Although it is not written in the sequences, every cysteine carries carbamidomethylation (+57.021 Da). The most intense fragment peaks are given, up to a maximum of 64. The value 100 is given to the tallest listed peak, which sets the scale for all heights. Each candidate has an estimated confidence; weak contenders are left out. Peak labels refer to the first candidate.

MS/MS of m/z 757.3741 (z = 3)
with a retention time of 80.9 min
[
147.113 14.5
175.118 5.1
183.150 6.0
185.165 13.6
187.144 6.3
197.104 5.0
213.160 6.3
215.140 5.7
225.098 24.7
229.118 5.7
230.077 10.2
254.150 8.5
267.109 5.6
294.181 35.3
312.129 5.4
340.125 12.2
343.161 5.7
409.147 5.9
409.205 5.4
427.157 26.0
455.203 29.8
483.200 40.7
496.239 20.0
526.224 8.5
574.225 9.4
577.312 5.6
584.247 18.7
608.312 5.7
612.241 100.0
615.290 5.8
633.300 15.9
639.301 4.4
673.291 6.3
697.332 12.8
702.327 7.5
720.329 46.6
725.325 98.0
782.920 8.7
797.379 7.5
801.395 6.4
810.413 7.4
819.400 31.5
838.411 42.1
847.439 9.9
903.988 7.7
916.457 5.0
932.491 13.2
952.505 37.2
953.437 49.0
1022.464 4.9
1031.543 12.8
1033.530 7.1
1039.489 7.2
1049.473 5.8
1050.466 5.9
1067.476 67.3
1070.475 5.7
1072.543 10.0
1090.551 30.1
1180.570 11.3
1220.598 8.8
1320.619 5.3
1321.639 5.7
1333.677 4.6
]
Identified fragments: 147.113: y1; 294.181: y2; 409.205: y3; 496.239: y4; 633.300: y5; 720.329: y6; 819.400: y7; 932.491: y8; 1033.530: y9; 1090.551: y10; 483.200: b4; 612.241: b5; 725.325: b6; 838.411: b7; 953.437: b8; 1067.476: b9; 1180.570: b10; 615.290: y5-18; 702.327: y6-18; 801.395: y7-18; 1072.543: y10-18; 1049.473: b9-18; 1320.619: b12-18; 810.413: b15-18(2+); 455.203: a4; 584.247: a5; 697.332: a6; 1039.489: a9; 185.165: int(LV-28); 187.144: int(TL-28); 197.104: int(SH-28); 213.160: int(LV); 215.140: int(TL); 225.098: int(SH); 229.118: int(ID); 230.077: int(DN); 267.109: int(HE); 312.129: int(SHS); 340.125: int(HSD); 343.161: int(IDN); 427.157: int(SHSD)
Peptide call: [-17.0265]-QYAHELIDNIGTLVSHSDFK
Chance of being right: 99%
Modifications: cyclisation to pyroglutamate on the N-terminus
Explained intensity: 82%
Cleavages seen: 16 of 19
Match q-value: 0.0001
Protein: Importin subunit beta-4 (MMYC01_200851, A0A175WGT3)
Protein positions: 476-495
Residues whose order the peaks leave open: Q1-H4

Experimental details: Sample from Madurella mycetomatis. Conditions of this sample: strain: MM55; material: mycelia; treatment: iron limitation; time: 7 days; medium: iron-deplete yeast nitrogen base with glucose and glutamine, pH 6.5; extract: SDS lysate, FASP tryptic digest. Proteins were proteolysed with trypsin. The mass spectrometer used was Q Exactive, with HCD as the fragmentation method.